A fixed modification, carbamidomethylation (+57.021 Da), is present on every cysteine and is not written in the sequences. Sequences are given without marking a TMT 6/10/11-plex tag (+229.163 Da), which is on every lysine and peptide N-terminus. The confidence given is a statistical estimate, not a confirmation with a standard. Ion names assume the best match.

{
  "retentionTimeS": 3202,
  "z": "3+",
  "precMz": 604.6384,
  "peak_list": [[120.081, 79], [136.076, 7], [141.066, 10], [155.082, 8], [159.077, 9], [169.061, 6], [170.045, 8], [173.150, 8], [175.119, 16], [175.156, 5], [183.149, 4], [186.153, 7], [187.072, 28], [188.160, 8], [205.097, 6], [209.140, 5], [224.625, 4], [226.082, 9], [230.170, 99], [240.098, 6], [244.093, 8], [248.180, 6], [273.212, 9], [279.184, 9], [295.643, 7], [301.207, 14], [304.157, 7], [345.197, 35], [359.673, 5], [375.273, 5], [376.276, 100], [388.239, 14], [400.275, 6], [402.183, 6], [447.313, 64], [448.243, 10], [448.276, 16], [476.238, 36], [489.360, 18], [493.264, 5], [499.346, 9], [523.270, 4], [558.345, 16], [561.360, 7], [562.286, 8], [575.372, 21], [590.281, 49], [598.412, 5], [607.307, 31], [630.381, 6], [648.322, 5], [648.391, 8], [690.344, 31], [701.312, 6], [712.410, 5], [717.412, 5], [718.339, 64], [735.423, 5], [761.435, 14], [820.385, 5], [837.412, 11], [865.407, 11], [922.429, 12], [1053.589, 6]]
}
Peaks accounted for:
  376.276 y1
  447.313 y2
  575.372 y3
  761.435 y5
  345.197 b1
  476.238 b2
  590.281 b3
  718.339 b4
  865.407 b5
  922.429 b6
  558.345 y3-NH3
  701.312 b4-NH3
  448.243 a2
  562.286 a3
  690.344 a4
  837.412 a5
  159.077 int GE-CO
  169.061 int GE-H2O
  187.072 int GE
  205.097 int FG
  226.082 int GEG-H2O
  244.093 int GEG
  120.081 imm(F)
  230.170 whole tag
Proposed peptide: DMNQFGEGEQAK, 99%
Mods: only the fixed ones | Formula: C71[13C]8H124N18[15N]2O26S | Calculated mass: 1810.8925 Da | Intensity explained: 69% | Backbone bonds with an ion: 10 of 11 | Organism: Mus musculus | Residues whose order the peaks leave open: G8-E9

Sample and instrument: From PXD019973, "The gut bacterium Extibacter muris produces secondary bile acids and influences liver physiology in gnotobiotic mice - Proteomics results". Biological source: Mus musculus. Liver lysed in urea/CHAPS buffer, desalted, TMT-10-plex labelled; nano-UPLC (C18, 150 min gradient) on Q Exactive HF; search against mouse UniProt in ProteomeDiscoverer 2.2. Sample details: material: liver. The enzyme used for digestion was trypsin. The mass spectrometer was Q Exactive HF.